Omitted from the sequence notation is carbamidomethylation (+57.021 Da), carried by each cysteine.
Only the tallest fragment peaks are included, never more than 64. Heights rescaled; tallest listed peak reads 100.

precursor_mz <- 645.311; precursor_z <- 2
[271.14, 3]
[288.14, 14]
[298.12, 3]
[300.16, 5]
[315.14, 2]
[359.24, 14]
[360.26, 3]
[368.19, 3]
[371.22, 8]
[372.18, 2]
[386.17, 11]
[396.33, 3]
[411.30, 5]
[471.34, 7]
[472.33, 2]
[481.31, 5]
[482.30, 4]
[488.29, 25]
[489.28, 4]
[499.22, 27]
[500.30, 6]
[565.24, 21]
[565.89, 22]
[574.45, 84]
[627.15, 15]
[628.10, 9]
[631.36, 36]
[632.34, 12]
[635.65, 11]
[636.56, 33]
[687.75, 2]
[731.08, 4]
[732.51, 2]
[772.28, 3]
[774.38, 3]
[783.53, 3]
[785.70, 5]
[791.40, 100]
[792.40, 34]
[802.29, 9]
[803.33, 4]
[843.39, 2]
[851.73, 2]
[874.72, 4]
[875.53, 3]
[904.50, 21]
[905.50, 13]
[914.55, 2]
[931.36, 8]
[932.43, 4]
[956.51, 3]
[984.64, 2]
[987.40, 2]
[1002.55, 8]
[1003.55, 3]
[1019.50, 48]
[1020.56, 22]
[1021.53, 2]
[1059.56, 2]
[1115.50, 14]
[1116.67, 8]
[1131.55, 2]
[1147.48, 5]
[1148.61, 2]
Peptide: AAQDLCE[Methyl]EALR (confidence 0.90)
Mods: methylation on E7; Molecular formula: C52H88N16O20S; Calculated monoisotopic mass: 1288.6082 Da; Intensity explained: 79%; Source protein: Pre-mRNA-processing factor 6 (PRPF6, O94906); Residues: 693-703; Observed mass: 1288.607 Da
Fragment matches: 288.14 -> y(2) | 359.24 -> y(3) | 488.29 -> y(4) | 631.36 -> y(5) | 791.40 -> y(6) | 396.33 -> y(6) 2+ | 904.50 -> y(7) | 1019.50 -> y(8) | 1147.48 -> y(9) | 574.45 -> y(9) 2+ | 386.17 -> b(4) | 499.22 -> b(5) | 802.29 -> b(7) | 931.36 -> b(8) | 1115.50 -> b(10) | 565.24 -> y(9)-H2O 2+ | 368.19 -> b(4)-H2O | 481.31 -> b(5)-H2O | 636.56 -> parent-H2O 2+ | 360.26 -> y(3) 13C | 489.28 -> y(4) 13C | 500.30 -> b(5) 13C | 632.34 -> y(5) 13C | 792.40 -> y(6) 13C | 803.33 -> b(7) 13C | 905.50 -> y(7) 13C | 932.43 -> b(8) 13C | 1020.56 -> y(8) 13C | 1116.67 -> b(10) 13C | 1148.61 -> y(9) 13C

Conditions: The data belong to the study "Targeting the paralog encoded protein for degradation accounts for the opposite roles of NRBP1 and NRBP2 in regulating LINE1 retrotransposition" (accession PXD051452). The biological source of the sample is Homo sapiens. Recorded for this sample: strain: MCF-7; material: cells; extract: immunoprecipitate, in-gel trypsin digest. Proteins were cut into peptides with trypsin. Fragments were measured at unit resolution, so match them within 0.5 m/z.